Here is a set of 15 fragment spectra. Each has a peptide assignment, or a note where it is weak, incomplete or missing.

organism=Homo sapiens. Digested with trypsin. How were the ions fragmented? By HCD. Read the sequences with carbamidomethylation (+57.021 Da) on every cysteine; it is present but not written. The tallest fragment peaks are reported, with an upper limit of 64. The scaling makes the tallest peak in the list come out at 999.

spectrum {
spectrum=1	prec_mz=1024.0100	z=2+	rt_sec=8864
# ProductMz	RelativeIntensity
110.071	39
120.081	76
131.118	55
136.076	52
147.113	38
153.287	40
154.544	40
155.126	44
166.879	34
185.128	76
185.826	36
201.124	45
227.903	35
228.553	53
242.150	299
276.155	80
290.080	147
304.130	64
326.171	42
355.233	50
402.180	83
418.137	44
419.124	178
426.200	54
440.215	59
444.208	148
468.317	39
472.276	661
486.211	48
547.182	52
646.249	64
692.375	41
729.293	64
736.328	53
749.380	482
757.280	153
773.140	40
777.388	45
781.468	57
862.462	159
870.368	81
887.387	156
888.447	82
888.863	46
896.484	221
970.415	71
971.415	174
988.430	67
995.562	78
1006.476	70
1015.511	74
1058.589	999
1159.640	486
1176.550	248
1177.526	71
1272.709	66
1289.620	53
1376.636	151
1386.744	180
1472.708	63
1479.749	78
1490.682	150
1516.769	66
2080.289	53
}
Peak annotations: {"147.11": "y1+ +K", "276.16": "y2+ +E", "472.28": "y4+ +PV", "692.38": "y6+ +GY", "749.38": "y7+ +G", "862.46": "y8+ +I", "1058.59": "y10+ +PV", "1159.64": "y11+ +T", "1272.71": "y12+ +L", "1386.74": "y13+ +N", "242.15": "b2+ +IQ", "402.18": "b3+ +C", "887.39": "b7+", "988.43": "b8+ +T", "757.28": "b6-NH3+", "870.37": "b7-NH3+", "970.42": "b8-H2O+", "971.42": "b8-NH3+", "290.08": "CE internal", "326.17": "PVE internal", "418.14": "QCE internal", "419.12": "CEE internal", "547.18": "QCEE internal", "136.08": "immonium Y"}
Hits:
- IQCEENLTPVIGGYPVEK picked at isotope +1 - very likely
Backbone bonds with an ion: 12 of 17
Taxon: Homo sapiens

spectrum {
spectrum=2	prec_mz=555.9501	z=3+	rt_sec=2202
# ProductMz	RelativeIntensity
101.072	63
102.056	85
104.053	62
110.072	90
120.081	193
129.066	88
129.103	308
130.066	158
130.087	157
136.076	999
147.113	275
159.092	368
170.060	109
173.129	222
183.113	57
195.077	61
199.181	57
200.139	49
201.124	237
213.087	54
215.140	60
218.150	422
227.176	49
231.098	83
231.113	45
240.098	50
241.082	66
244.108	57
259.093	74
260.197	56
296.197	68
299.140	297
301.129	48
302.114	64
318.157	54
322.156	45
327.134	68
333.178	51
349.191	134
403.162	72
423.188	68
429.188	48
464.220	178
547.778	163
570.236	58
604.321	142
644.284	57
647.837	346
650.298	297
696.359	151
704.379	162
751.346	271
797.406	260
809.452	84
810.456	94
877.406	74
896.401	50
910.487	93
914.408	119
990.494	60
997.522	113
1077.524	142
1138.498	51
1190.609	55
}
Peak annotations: {"147.11": "y1+ +K", "218.15": "y2+ +A", "333.18": "y3+ +D", "547.78": "y9++", "604.32": "y10++ +L", "647.84": "y11++ +S", "704.38": "y12++ +L", "259.09": "b2+ +EQ[+0.9840]", "129.10": "y1-H2O+", "130.09": "y1-NH3+", "200.14": "y2-H2O+", "201.12": "y2-NH3+", "1077.52": "y9-NH3+", "1190.61": "y10-NH3+", "241.08": "b2-H2O+", "102.06": "a1+", "231.10": "a2+", "120.08": "immonium F"}
Hits:
- EQ[+0.9840]LSLLDRFTEDAK - near certain
Error: +1.6 ppm
Backbone bonds with an ion: 7 of 13
Taxon: Homo sapiens

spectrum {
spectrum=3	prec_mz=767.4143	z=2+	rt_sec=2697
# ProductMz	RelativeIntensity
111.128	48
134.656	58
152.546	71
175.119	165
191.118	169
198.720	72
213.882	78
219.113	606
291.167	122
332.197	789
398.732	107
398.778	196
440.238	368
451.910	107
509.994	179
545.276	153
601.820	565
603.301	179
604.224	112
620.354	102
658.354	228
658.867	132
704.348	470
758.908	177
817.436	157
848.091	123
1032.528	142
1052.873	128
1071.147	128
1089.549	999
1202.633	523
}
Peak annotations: {"175.12": "y1+ +R", "440.24": "y3+ +HQ", "603.30": "y4+ +Y", "704.35": "y5+ +T", "817.44": "y6+ +L", "1032.53": "y8+ +SQ", "1089.55": "y9+ +G", "545.28": "y9++", "1202.63": "y10+ +L", "601.82": "y10++", "658.35": "y11++ +I", "219.11": "b2+ +AF", "332.20": "b3+ +I", "191.12": "a2+", "758.91": "precursor-NH3++"}
Hits:
- AFILGSQLTYHQR - near certain
Error: +2.7 ppm
Backbone bonds with an ion: 9 of 12
Taxon: Homo sapiens

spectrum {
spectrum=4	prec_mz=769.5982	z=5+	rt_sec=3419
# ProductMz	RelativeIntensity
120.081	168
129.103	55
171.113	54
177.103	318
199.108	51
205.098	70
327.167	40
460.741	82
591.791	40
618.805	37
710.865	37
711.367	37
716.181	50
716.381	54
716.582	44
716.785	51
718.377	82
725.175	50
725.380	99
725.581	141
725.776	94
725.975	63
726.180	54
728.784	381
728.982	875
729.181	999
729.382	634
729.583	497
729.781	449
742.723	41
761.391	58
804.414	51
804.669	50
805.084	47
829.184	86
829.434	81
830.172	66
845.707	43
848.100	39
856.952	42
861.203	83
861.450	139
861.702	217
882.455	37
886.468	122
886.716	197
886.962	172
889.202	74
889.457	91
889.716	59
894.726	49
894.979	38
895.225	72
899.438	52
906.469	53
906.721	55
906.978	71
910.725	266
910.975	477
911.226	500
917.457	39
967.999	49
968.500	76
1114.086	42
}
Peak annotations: {"460.74": "y7++", "917.46": "y14++", "968.00": "y15++ +T", "742.72": "y17+++ +YK", "728.78": "y29^5", "205.10": "b2+ +GF", "882.46": "b15-H2O++", "177.10": "a2+", "120.08": "immonium F", "728.98": "y29^5 isotope", "729.18": "y29^5 2nd isotope", "729.38": "y29^5 3rd isotope", "968.50": "y15++ isotope"}
Hits:
- GFPTQVERIFQESVYKTQQTIWKETRNM[+15.9949]VQR - toss-up

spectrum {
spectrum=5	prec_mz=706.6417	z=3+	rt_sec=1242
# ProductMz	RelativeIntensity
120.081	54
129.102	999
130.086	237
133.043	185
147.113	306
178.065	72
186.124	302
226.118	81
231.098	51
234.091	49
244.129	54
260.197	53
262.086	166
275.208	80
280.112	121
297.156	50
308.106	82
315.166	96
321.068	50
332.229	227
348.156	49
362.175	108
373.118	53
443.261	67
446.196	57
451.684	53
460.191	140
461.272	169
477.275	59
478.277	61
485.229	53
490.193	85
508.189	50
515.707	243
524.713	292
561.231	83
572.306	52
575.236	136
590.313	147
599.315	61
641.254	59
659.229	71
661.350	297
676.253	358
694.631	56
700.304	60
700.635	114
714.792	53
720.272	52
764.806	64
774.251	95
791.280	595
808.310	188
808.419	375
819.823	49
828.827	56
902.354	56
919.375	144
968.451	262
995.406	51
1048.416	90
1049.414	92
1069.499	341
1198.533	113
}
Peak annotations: {"147.11": "y1+ +K", "275.21": "y2+ +K", "332.23": "y3+ +G", "461.27": "y4+ +E", "590.31": "y5+ +E", "661.35": "y6+ +A", "808.42": "y7+ +F", "968.45": "y8+ +C", "1069.50": "y9+ +T", "1198.53": "y10+ +E", "129.10": "y1-H2O+", "130.09": "y1-NH3+", "443.26": "y4-H2O+", "572.31": "y5-H2O+", "659.23": "b5-H2O+", "774.25": "b6-H2O+", "902.35": "b7-H2O+", "720.27": "b11-H2O++", "700.64": "precursor-H2O+++", "315.17": "KAD internal", "348.16": "FAE internal", "508.19": "CFAE internal", "120.08": "immonium F", "133.04": "immonium C(cam)"}
Hits:
- [+42.0106]-CCKADDKETCFAEEGKK - very likely
Error: +8.0 ppm
Backbone bonds with an ion: 10 of 16
Taxon: Homo sapiens

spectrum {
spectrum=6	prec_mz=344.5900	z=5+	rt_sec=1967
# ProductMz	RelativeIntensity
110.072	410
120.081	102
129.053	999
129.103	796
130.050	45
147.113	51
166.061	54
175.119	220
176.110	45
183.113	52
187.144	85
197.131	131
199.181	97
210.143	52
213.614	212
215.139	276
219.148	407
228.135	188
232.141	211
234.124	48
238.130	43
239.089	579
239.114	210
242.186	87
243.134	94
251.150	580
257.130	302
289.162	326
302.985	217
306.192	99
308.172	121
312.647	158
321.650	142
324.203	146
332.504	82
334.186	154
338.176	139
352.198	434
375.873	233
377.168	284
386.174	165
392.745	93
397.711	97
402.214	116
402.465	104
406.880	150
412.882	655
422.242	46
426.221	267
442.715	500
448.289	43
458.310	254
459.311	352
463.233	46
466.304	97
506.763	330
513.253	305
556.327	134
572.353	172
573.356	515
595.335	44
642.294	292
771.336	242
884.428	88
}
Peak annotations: {"175.12": "y1+ +R", "289.16": "y2+ +N", "426.22": "y3+ +H", "213.61": "y3++", "513.25": "y4+ +S", "257.13": "y4++", "642.29": "y5+ +E", "321.65": "y5++", "771.34": "y6+ +E", "386.17": "y6++", "884.43": "y7+ +L", "442.72": "y7++", "506.76": "y8++ +K", "338.18": "y8+++", "375.87": "y9+++ +L", "251.15": "b2+ +IH", "352.20": "b3+ +T", "312.65": "y5-H2O++", "377.17": "y6-H2O++", "334.19": "b3-H2O+", "324.20": "a3+", "187.14": "TL-CO internal", "215.14": "TL internal", "239.11": "HT internal", "242.19": "LK internal", "243.13": "LE internal", "110.07": "immonium H"}
Hits:
- IHTLELKLEESHNR - near certain
Error: +1.4 ppm
Backbone bonds with an ion: 11 of 13
Taxon: Homo sapiens

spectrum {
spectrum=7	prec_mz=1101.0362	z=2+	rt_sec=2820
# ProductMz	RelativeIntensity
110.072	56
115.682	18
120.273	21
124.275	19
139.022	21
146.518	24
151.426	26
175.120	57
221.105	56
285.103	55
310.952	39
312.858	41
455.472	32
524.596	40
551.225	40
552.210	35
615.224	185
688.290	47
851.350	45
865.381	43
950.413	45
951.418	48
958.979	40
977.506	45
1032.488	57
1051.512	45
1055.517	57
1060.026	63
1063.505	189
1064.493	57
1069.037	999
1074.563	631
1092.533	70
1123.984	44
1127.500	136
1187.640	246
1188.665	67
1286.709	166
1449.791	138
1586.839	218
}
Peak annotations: {"175.12": "y1+ +R", "977.51": "y9+", "1074.56": "y10+ +P", "1187.64": "y11+ +L", "1286.71": "y12+ +V", "1449.79": "y13+ +Y", "1586.84": "y14+ +H", "958.98": "y18++", "1032.49": "y19++ +M[+15.9949]", "285.10": "b2+ +HM[+15.9949]", "615.22": "b6+", "1127.50": "b10+", "221.11": "b2-CH4SO+", "551.23": "b6-CH4SO+", "851.35": "b8-CH4SO+", "950.41": "b9-CH4SO+", "1069.04": "precursor-CH4SO++", "1092.53": "precursor-NH3++", "110.07": "immonium H", "951.42": "b9-CH4SO+ isotope"}
Hits:
- HM[+15.9949]GASDHYVLPGMTLSLAER - very likely
Error: +7.9 ppm
Backbone bonds with an ion: 9 of 19
Taxon: Homo sapiens

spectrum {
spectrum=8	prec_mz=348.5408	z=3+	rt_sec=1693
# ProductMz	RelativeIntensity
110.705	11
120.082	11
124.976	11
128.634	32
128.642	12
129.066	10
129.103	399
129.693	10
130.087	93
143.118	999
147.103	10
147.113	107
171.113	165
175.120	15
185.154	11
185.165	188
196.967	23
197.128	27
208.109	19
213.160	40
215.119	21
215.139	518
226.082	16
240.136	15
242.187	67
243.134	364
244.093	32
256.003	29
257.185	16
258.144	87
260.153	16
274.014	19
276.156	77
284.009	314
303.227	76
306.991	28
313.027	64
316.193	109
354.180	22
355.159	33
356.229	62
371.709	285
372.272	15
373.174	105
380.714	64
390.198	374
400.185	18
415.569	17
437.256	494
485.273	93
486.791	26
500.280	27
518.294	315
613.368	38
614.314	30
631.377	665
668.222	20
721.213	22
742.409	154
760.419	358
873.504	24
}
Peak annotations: {"147.11": "y1+ +K", "276.16": "y2+ +E", "390.20": "y3+ +N", "518.29": "y4+ +K", "631.38": "y5+ +I", "316.19": "y5++", "760.42": "y6+ +E", "380.71": "y6++", "873.50": "y7+ +L", "437.26": "y7++", "486.79": "y8++ +V", "171.11": "b2+ +AV", "129.10": "y1-H2O+", "130.09": "y1-NH3+", "258.14": "y2-H2O+", "373.17": "y3-NH3+", "500.28": "y4-H2O+", "613.37": "y5-H2O+", "742.41": "y6-H2O+", "371.71": "y6-H2O++", "143.12": "a2+", "185.17": "VL-CO internal", "213.16": "VL internal", "215.14": "LE-CO internal", "226.08": "NE-H2O internal", "242.19": "IK internal", "243.13": "LE internal", "244.09": "NE internal", "356.23": "IKN internal", "485.27": "EIKN internal"}
Hits:
- AVLEIKNEK - near certain
Error: -1.6 ppm
Backbone bonds with an ion: 8 of 8
Taxon: Homo sapiens

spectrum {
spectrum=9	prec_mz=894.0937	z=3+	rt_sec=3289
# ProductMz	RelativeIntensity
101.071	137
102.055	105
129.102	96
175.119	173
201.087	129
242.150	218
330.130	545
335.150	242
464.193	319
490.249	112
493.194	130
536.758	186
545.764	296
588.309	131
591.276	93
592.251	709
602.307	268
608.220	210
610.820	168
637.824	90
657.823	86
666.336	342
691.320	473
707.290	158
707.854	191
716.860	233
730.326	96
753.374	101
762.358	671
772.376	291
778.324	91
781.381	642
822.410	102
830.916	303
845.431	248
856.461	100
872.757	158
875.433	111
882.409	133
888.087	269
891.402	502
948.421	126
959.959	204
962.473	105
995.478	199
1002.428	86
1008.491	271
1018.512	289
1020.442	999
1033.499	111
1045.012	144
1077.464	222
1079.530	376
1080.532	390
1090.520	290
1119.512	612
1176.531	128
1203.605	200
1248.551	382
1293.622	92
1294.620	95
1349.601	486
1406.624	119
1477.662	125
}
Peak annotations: {"175.12": "y1+ +R", "335.15": "y2+ +C", "464.19": "y3+ +E", "592.25": "y4+ +Q", "691.32": "y5+ +V", "891.40": "y7+ +EA", "1020.44": "y8+ +E", "1119.51": "y9+ +V", "1248.55": "y10+ +E", "875.43": "b7+", "716.86": "b12++", "781.38": "b13++ +E", "830.92": "b14++ +V", "959.96": "b16++ +EE", "995.48": "b17++ +A", "1045.01": "b18++ +V", "1002.43": "y8-H2O+", "707.85": "b12-H2O++", "772.38": "b13-H2O++", "822.41": "b14-NH3++", "888.09": "precursor-H2O+++", "201.09": "EA internal", "242.15": "QL internal", "330.13": "EEA internal", "101.07": "immonium Q", "102.06": "immonium E"}
Hits:
- [+43.0058]-KKMESDLTQLQSEVEEAVQECR - near certain
Error: +4.2 ppm
Backbone bonds with an ion: 11 of 21
Taxon: Homo sapiens

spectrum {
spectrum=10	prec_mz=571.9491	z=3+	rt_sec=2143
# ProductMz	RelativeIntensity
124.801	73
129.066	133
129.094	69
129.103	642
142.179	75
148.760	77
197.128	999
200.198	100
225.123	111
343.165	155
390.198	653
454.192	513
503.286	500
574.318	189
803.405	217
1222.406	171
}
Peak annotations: {"390.20": "y3+ +NEK", "503.29": "y4+ +L", "574.32": "y5+ +A", "225.12": "b2+ +[-17.0265]-QI", "454.19": "b4+ +ND", "129.10": "y1-H2O+", "197.13": "a2+"}
Hits:
- [-17.0265]-QINDLKSENDALNEK - very likely
Error: +2.2 ppm
Backbone bonds with an ion: 5 of 14
Taxon: Homo sapiens

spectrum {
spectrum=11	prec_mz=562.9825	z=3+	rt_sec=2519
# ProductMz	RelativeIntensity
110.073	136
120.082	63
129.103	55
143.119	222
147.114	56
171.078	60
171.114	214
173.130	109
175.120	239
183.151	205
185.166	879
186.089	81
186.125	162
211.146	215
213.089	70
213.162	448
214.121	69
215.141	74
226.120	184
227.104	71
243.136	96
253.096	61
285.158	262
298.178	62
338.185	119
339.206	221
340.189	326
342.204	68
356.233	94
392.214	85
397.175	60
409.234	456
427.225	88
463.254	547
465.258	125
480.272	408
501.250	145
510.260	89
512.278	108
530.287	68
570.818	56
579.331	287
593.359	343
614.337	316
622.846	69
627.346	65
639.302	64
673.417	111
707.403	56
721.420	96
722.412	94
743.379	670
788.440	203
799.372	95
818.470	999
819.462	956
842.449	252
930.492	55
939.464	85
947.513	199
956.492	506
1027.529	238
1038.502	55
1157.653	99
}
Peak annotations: {"175.12": "y1+ +R", "409.23": "y3+ +PH", "480.27": "y4+ +A", "593.36": "y5+ +I", "721.42": "y6+ +Q", "818.47": "y7+ +P", "947.51": "y8+ +Q[+0.9840]", "1157.65": "y10+ +PL", "579.33": "y10++", "622.85": "y11++ +S", "213.16": "b2+ +VL", "342.20": "b3+ +E", "530.29": "b5+ +TS", "627.35": "b6+ +P", "930.49": "y8-NH3+", "570.82": "y10-NH3++", "614.34": "y11-NH3++", "512.28": "b5-H2O+", "722.41": "b7-H2O+", "185.17": "a2+", "183.15": "PL-CO internal", "211.15": "PL internal", "215.14": "LE-CO internal", "226.12": "PQ internal", "227.10": "Q[+0.9840]P internal", "243.14": "LE internal", "298.18": "SPL internal", "339.21": "PQI internal", "340.19": "PLQ[+0.9840] internal", "427.23": "SPLQ[+0.9840] internal", "110.07": "immonium H"}
Hits:
- VLETSPLQ[+0.9840]PQIAPHR - likely
- VLETSPLQPQ[+0.9840]IAPHR - long shot
Taxon: Homo sapiens

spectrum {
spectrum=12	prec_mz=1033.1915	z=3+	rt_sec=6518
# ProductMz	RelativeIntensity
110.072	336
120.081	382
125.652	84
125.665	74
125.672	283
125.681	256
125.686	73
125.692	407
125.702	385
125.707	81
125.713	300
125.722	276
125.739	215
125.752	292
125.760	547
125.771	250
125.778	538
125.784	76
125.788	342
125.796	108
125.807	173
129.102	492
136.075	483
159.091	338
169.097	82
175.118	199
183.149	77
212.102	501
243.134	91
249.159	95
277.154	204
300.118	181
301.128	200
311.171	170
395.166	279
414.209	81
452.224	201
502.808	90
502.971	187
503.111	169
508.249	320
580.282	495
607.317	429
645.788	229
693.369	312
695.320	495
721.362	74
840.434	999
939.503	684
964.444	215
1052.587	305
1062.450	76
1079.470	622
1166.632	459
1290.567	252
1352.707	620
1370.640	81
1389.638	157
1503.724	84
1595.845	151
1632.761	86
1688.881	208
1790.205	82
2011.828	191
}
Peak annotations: {"175.12": "y1+ +R", "452.22": "y3+ +YN", "580.28": "y4+ +Q", "693.37": "y5+ +I", "840.43": "y6+ +F", "939.50": "y7+ +V", "1052.59": "y8+ +L", "1166.63": "y9+ +N", "1352.71": "y10+ +W", "395.17": "b4+", "508.25": "b5+ +L", "607.32": "b6+ +V", "721.36": "b7+ +N", "964.44": "b9+ +QD", "1079.47": "b10+ +D", "1290.57": "b12+ +PN", "645.79": "b12++", "1389.64": "b13+ +V", "695.32": "b13++", "1062.45": "b10-NH3+", "212.10": "PN internal", "243.13": "LE internal", "301.13": "WN internal", "311.17": "PNV internal", "414.21": "IWN internal", "110.07": "immonium H", "120.08": "immonium F", "136.08": "immonium Y", "159.09": "immonium W"}
Hits:
- DAAHLVNQDDPNVLEIWNLVFIQYNR picked at isotope +1 - very likely
Backbone bonds with an ion: 17 of 25
Taxon: Homo sapiens

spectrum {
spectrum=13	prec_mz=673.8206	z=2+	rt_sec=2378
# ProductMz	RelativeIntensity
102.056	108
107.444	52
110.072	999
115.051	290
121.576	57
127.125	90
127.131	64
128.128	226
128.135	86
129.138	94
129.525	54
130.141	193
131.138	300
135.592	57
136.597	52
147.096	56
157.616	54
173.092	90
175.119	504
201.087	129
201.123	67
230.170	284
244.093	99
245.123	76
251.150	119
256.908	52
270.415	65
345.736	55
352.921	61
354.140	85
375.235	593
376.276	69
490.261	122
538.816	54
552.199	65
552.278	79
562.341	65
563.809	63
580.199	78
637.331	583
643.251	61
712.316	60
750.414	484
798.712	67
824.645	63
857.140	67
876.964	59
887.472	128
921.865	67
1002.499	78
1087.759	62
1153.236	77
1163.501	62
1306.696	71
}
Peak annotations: {"175.12": "y1+ +R", "375.24": "y3+ +LS", "490.26": "y4+ +D", "637.33": "y5+ +F", "750.41": "y6+ +L", "887.47": "y7+ +H", "1002.50": "y8+ +D", "552.28": "y9++ +T", "115.05": "b1+ +[+43.0058]-A", "244.09": "b2+ +E", "245.12": "y2-NH3+", "201.12": "LS internal", "251.15": "HL internal", "354.14": "TDH internal", "102.06": "immonium E", "110.07": "immonium H"}
Hits:
- [+43.0058]-AETDHLFDLSR - near certain
Error: +0.3 ppm
Backbone bonds with an ion: 9 of 10
Taxon: Homo sapiens

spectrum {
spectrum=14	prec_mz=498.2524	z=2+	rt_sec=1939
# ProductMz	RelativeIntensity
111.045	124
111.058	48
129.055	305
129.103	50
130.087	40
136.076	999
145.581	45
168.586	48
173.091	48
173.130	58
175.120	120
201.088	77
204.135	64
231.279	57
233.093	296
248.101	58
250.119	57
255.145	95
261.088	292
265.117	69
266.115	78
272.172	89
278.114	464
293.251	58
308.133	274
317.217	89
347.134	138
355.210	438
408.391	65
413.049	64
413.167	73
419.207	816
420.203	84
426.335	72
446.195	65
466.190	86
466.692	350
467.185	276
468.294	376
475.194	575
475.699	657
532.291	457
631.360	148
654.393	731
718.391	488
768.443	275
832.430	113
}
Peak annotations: {"175.12": "y1+ +R", "419.21": "y3+ +PM[+15.9949]", "532.29": "y4+ +I", "631.36": "y5+ +V", "718.39": "y6+ +S", "832.43": "y7+ +N", "278.11": "b2+ +YN", "355.21": "y3-CH4SO+", "468.29": "y4-CH4SO+", "654.39": "y6-CH4SO+", "261.09": "b2-NH3+", "347.13": "b3-H2O+", "250.12": "a2+", "136.08": "immonium Y"}
Hits:
- YNSVIPM[+15.9949]R - near certain
Error: -0.4 ppm
Backbone bonds with an ion: 6 of 7
Taxon: Homo sapiens

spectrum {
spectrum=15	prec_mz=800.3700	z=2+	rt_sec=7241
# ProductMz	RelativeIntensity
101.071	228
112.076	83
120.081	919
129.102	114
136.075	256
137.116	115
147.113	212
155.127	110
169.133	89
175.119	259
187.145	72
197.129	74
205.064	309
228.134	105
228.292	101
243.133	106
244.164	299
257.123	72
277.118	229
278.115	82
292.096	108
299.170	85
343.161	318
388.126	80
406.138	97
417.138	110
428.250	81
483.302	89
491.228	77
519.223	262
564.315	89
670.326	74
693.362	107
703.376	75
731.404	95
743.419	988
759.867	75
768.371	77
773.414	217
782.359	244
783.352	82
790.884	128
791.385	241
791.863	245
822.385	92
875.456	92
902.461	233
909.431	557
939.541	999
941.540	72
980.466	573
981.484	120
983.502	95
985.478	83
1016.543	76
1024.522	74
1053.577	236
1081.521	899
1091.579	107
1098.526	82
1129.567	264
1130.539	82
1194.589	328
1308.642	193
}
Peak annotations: {"175.12": "y1+ +R", "564.32": "y4+ +EFL", "693.36": "y5+ +E", "909.43": "y7+ +SE", "980.47": "y8+ +A", "1081.52": "y9+ +T", "1194.59": "y10+ +L", "1308.64": "y11+ +N", "205.06": "b2+ +M[+15.9949]G", "292.10": "b3+ +S", "406.14": "b4+ +N", "519.22": "b5+ +L", "388.13": "b4-H2O+", "491.23": "a5+", "768.37": "precursor-CH4SO++", "791.86": "precursor-NH3++", "120.08": "immonium F"}
Hits:
- M[+15.9949]GSNLTASEEEFLR - near certain
Error: +0.5 ppm
Backbone bonds with an ion: 9 of 13
Taxon: Homo sapiens